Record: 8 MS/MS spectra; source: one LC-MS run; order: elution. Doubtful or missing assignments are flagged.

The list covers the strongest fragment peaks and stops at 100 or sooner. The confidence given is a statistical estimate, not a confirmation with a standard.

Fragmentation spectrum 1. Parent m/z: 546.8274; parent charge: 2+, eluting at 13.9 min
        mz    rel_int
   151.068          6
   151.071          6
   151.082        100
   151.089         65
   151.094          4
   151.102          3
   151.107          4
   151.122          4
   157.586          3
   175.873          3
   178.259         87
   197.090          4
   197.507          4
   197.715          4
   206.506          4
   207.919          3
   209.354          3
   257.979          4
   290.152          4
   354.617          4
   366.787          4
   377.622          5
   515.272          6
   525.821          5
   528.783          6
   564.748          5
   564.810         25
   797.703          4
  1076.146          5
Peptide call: unidentified

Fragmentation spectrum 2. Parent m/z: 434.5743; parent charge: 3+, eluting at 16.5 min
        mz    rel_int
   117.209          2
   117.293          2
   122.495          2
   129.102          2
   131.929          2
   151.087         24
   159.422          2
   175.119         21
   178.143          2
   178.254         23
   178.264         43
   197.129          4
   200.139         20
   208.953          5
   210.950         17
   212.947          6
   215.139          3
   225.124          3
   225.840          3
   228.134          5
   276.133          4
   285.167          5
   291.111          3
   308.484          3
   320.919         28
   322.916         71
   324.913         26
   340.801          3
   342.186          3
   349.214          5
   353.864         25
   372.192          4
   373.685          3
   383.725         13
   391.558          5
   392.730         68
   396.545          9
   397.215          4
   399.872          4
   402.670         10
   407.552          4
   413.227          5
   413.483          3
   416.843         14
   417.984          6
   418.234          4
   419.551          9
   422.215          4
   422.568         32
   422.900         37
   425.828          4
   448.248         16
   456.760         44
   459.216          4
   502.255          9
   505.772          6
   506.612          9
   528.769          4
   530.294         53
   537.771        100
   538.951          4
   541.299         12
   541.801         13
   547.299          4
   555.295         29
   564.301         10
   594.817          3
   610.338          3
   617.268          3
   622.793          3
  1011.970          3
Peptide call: ELFQSKTRHR
Probability correct: 98%
Fragment assignments: y1 at 175.119; a2 at 215.139; b2-H2O at 225.124; y4²⁺ at 285.167; y5²⁺ at 349.214; y8³⁺ at 353.864; b3-H2O at 372.192; y6-H2O²⁺ at 383.725; y9³⁺ at 391.558; y6²⁺ at 392.730; y7-NH3²⁺ at 448.248; y7²⁺ at 456.760; y8²⁺ at 530.294; b9-H2O²⁺ at 555.295; b9²⁺ at 564.301

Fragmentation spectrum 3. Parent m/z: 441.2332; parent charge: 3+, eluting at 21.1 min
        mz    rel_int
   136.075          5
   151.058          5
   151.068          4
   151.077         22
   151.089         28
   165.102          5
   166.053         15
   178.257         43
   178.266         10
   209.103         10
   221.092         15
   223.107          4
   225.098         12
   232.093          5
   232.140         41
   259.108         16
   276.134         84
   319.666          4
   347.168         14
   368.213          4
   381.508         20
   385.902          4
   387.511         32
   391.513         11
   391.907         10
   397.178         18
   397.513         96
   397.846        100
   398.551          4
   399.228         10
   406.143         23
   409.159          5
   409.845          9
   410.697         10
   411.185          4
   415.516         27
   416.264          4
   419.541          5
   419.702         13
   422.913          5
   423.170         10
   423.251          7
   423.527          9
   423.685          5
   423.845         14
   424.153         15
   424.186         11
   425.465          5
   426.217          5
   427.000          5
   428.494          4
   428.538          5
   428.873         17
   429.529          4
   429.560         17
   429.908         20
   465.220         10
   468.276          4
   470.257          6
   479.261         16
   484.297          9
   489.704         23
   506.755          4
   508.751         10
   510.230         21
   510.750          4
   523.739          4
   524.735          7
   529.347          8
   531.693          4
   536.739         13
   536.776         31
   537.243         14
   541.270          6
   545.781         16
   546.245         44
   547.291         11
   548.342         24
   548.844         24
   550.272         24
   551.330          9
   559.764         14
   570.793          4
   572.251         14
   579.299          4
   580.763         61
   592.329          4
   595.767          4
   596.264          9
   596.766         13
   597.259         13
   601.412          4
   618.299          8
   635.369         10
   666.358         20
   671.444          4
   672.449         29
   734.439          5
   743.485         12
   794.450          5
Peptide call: EVIRGEKYDGR
Probability correct: 90%
Fragment assignments: Imm-Y at 136.075; y2 at 232.140; y5²⁺ at 319.666; y3 at 347.168; b8-H2O²⁺ at 479.261; y4 at 510.230; b9-H2O²⁺ at 536.776; b9²⁺ at 545.781; y9²⁺ at 547.291; b6-H2O at 666.358; b7-H2O at 794.450

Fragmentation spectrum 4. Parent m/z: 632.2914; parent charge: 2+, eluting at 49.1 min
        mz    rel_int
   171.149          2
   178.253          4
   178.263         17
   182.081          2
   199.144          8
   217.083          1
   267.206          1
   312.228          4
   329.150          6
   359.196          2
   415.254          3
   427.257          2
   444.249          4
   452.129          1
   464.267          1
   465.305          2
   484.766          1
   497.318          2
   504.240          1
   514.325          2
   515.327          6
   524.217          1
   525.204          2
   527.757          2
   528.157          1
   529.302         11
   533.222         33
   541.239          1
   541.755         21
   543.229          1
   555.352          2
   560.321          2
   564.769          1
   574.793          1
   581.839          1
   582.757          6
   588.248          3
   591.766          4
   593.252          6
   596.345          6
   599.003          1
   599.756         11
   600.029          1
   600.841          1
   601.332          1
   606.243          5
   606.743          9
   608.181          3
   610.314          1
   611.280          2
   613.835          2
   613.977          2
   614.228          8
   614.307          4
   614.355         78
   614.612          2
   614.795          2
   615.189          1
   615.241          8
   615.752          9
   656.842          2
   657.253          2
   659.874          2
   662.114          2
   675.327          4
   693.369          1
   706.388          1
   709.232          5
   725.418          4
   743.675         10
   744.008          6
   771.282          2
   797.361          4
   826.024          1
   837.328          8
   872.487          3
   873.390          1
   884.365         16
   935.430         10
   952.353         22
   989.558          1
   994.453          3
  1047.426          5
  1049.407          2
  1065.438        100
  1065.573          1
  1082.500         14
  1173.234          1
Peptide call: no confident match

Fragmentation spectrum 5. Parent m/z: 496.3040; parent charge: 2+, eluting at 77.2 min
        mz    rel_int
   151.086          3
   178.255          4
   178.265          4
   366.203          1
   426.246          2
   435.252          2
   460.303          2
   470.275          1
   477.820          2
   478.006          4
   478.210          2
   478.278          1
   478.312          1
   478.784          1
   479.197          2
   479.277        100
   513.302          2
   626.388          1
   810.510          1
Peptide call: unknown

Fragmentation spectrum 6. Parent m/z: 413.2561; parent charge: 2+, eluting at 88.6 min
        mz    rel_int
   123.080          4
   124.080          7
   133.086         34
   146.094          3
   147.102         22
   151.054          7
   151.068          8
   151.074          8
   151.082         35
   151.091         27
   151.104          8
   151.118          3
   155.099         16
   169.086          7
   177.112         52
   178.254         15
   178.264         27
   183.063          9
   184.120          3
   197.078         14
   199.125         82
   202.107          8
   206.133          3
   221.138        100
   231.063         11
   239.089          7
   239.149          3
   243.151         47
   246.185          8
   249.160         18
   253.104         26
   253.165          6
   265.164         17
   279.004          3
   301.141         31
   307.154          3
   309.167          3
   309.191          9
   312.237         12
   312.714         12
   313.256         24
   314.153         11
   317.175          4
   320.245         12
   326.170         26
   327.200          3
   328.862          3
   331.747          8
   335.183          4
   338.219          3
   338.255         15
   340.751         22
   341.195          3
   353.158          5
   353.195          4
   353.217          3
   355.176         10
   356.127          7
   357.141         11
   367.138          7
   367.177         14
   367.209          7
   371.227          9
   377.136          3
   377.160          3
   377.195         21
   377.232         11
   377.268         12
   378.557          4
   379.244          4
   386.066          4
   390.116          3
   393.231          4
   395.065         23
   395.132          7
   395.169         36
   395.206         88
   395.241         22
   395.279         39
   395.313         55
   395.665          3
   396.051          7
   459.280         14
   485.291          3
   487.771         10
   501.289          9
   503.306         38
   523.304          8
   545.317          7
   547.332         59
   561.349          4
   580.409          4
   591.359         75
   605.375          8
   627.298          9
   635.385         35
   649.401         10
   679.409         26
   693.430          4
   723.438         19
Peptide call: none found

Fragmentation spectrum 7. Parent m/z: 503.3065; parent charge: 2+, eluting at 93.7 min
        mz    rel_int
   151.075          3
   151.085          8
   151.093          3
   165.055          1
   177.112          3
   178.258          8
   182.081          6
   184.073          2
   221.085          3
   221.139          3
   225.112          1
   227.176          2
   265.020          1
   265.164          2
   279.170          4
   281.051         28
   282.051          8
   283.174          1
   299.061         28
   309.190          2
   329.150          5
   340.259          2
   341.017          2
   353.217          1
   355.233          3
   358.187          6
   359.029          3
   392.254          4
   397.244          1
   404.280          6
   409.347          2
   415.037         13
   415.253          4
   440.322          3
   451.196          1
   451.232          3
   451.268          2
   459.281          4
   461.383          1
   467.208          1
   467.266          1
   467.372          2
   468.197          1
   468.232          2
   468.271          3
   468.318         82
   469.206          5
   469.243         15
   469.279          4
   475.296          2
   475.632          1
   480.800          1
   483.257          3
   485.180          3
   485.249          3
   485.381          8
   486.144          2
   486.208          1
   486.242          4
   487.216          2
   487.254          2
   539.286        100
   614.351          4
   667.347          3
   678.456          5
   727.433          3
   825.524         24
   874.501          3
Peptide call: unidentified
Some peaks fit a peptide that may have been co-isolated: LLIGAPLFY, charge 2, m/z 503.80; its peaks: y1 at 182.081; b2 at 227.176; y2 at 329.150; b3 at 340.259; b5 at 468.318; y4 at 539.286; y6 at 667.347; b7 at 678.456; b8 at 825.524

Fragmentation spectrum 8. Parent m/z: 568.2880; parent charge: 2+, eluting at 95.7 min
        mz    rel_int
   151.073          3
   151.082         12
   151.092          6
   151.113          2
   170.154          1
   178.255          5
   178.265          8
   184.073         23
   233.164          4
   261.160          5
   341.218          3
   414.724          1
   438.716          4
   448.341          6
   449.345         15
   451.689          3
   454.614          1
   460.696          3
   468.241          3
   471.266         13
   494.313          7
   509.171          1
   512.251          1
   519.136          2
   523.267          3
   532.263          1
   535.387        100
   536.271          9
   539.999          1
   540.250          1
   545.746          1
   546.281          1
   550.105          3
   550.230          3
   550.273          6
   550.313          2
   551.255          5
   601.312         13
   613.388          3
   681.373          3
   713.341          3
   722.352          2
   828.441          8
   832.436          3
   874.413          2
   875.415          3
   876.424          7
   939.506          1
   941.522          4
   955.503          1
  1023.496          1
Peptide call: unassigned

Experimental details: The sample was sourced from Homo sapiens. Recorded for this sample: material: brain tumor tissue; clinical group: medulloblastoma; extract: HLA class I immunoprecipitation (W6/32). There was no protease digestion in this experiment. Instrument used: Orbitrap Fusion Lumos. Fragmentation used: CID.